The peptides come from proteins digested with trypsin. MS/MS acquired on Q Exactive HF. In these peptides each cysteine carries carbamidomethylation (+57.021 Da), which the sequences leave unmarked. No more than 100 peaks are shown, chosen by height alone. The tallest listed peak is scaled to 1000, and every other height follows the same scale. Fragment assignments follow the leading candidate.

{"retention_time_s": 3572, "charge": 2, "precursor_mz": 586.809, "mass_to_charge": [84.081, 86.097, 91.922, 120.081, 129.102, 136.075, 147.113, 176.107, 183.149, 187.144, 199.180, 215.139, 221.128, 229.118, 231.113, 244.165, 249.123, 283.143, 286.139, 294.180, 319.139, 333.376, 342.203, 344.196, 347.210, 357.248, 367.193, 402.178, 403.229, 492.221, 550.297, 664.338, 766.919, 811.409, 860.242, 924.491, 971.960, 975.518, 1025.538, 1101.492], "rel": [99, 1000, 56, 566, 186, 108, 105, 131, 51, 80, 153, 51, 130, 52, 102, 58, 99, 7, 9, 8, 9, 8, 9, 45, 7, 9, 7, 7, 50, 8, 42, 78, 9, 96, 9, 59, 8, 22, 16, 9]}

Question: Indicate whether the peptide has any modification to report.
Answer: No reportable modification.

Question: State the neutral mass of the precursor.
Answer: By the relation M = (m/z − 1.00728) × 2, M is 1171.603 Da.

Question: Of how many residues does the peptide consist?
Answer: Residues: 10.

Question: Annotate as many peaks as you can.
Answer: 147.113 y1 +K, 403.229 y4 +GAQ, 550.297 y5 +F, 664.338 y6 +N, 811.409 y7 +F, 924.491 y8 +I, 1025.538 y9 +T, 249.123 b2 +FT, 129.102 y1-H2O, 231.113 b2-H2O, 344.196 b3-H2O, 221.128 a2, 187.144 internal-TI-CO, 215.139 internal-TI, 319.139 internal-NFG, 84.081 immonium K-NH3, 86.097 immonium L/I, 120.081 immonium F

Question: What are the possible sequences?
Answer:
* FTIFNFGAQK (0.99)

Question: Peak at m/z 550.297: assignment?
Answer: Peak at m/z 550.297, assigned y5: the last 5 residues (FGAQK), charge 1+.

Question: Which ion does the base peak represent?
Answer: The peak at m/z 86.097 is the ion immonium L/I, which here means the immonium ion of leucine or isoleucine.